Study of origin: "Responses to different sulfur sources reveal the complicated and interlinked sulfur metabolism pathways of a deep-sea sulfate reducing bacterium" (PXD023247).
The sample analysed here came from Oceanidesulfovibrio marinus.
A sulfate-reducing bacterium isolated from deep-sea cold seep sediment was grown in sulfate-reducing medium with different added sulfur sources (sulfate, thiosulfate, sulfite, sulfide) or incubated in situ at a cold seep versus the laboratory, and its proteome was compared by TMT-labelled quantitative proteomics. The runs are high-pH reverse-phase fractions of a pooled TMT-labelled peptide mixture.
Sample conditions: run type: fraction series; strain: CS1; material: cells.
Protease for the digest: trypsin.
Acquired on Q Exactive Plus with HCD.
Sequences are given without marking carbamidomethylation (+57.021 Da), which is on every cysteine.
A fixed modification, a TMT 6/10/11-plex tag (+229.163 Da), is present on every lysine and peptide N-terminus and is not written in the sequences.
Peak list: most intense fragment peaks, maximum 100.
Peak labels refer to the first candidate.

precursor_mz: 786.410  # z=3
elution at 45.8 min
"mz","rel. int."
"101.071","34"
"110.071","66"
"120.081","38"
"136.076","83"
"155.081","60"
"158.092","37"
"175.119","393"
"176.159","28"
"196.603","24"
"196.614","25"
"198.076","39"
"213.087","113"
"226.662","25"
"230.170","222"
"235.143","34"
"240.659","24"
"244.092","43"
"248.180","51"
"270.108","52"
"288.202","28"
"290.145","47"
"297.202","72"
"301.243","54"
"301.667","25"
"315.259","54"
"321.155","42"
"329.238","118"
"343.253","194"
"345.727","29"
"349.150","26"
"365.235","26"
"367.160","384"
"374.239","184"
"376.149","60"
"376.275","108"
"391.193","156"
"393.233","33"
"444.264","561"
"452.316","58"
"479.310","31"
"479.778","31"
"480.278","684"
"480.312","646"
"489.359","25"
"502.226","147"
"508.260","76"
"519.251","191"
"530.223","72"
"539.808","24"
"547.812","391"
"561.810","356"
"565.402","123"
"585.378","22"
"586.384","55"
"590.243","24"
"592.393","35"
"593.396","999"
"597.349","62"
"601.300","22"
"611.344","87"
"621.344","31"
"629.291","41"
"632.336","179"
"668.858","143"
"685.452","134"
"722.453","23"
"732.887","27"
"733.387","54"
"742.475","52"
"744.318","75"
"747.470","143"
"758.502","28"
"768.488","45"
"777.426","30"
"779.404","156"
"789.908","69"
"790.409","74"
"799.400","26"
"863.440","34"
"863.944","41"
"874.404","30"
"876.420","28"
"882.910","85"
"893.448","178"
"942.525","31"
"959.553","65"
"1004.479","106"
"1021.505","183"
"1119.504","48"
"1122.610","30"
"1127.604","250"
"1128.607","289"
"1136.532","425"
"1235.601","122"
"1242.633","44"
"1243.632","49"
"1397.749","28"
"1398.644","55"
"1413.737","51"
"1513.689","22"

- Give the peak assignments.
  [(175.119, "y1 +R"), (290.145, "y2 +D"), (391.193, "y3 +T"), (519.251, "y4 +Q"), (632.336, "y5 +L"), (779.404, "y6 +F"), (893.448, "y7 +N"), (1021.505, "y8 +Q"), (1136.532, "y9 +D"), (1235.601, "y10 +V"), (1513.689, "y12 +DY"), (882.910, "y15^2 +PGP"), (343.253, "b1 +L"), (480.312, "b2 +H"), (240.659, "b2^2"), (593.396, "b3 +L"), (297.202, "b3^2"), (345.727, "b4^2 +P"), (747.470, "b5 +G"), (374.239, "b5^2"), (959.553, "b7 +PD"), (480.278, "b7^2"), (1122.610, "b8 +Y"), (561.810, "b8^2"), (611.344, "b9^2 +V"), (668.858, "b10^2 +D"), (732.887, "b11^2 +Q"), (789.908, "b12^2 +N"), (863.440, "b13^2 +F"), (158.092, "y1-NH3"), (502.226, "y4-NH3"), (876.420, "y7-NH3"), (1004.479, "y8-NH3"), (1119.504, "y9-NH3"), (874.404, "y15-NH3^2"), (365.235, "b5-H2O^2"), (315.259, "a1"), (452.316, "a2"), (565.402, "a3"), (155.081, "PG internal"), (213.087, "PD internal"), (244.092, "DQ internal"), (270.108, "GPD internal"), (367.160, "PGPD internal"), (376.149, "PDY internal"), (530.223, "PGPDY internal"), (590.243, "PDYVD internal"), (629.291, "PGPDYV internal"), (101.071, "immonium Q"), (110.071, "immonium H"), (120.081, "immonium F"), (136.076, "immonium Y"), (230.170, "tag ion"), (790.409, "b12^2 M+1"), (863.944, "b13^2 M+1")]

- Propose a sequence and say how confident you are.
  LHLPGPDYVDQNFLQTDR (0.99)

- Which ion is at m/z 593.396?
  The m/z 593.396 peak is b3, meaning the first 3 residues (LHL), charge 1+.

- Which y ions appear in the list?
  y1, y2, y3, y4, y5, y6, y7, y8, y9, y10, y12 and y15.

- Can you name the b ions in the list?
  b1, b2, b3, b4, b5, b7, b8, b9, b10, b11, b12 and b13.

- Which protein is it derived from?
  fructose-bisphosphate aldolase (E8L03_18205, A0ABX6NJE4), residues 29 to 46 (shared; other genes: 1).